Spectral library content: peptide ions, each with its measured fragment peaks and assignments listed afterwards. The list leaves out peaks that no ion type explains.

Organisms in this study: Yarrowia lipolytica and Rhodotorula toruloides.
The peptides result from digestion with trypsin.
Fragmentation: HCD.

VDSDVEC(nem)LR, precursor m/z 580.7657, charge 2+
175.118	136	y(1)
187.106	250	a(2)
203.066	55	int(DS)
215.101	402	b(2)
284.122	46	b(3)-H2O
288.201	29	y(2)
302.135	56	b(3)
318.092	41	int(DSD)
399.150	109	b(4)-H2O
417.161	117	b(4)
464.712	50	y(7)-H2O++
516.265	190	y(3)
645.302	466	y(4)
744.369	390	y(5)
859.397	214	y(6)
928.415	37	y(7)-H2O
946.429	999	y(7)
1043.448	97	y(8)-H2O
1061.455	640	y(8)
Confidence: 99%